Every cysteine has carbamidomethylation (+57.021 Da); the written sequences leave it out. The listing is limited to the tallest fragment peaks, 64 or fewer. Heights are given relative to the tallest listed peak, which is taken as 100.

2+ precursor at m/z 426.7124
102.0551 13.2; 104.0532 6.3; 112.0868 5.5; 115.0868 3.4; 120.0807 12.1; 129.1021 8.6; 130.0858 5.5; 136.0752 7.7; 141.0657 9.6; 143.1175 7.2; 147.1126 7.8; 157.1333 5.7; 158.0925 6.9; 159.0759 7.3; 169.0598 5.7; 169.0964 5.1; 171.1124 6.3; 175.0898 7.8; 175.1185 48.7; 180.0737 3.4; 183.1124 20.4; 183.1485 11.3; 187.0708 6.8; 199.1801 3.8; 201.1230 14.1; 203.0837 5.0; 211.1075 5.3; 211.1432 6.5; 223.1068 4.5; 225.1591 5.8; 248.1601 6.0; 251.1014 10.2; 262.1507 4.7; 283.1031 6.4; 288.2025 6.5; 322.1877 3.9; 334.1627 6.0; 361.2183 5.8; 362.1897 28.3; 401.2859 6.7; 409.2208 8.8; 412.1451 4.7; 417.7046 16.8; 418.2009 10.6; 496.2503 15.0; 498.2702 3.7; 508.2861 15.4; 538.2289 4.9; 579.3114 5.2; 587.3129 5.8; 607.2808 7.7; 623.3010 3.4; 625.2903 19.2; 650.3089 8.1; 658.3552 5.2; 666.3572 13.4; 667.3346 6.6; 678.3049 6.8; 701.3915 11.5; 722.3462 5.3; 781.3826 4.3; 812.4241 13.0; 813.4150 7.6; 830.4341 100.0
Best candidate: ADGTFVSR
Estimated probability: 0.99
Also possible: none
Molecular formula: C36H57N11O13 | Calculated mass: 851.4137 Da | Share of listed intensity explained: 27% | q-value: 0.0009 | Source protein: RRM domain-containing protein (AXG93_3352s1020, A0A176VE80) | Taxon: Marchantia polymorpha
Assignments: 112.0868 imm. R-NH3, 120.0807 imm. F, 158.0925 y1-NH3, 159.0759 a2, 169.0598 b2-H2O, 175.1185 y1, 187.0708 b2, 262.1507 y2, 361.2183 y3, 417.7046 parent-H2O++, 418.2009 parent-NH3++, 508.2861 y4, 650.3089 a7, 666.3572 y6, 678.3049 b7, 781.3826 y7

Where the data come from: The sample is from Marchantia polymorpha. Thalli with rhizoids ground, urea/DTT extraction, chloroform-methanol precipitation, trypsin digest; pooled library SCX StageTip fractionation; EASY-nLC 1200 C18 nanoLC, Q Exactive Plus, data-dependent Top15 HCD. Sample details: run type: fraction series; material: thallus with rhizoids; pooled conditions: Tak-1, Tak-2, Mpfer-1, Mpmri-1; extract: strong cation exchange fractionation; fraction: SCX fraction 5. The protein sample was treated with trypsin for digestion. For these measurements the instrument was Q Exactive Plus and fragmentation was done by HCD.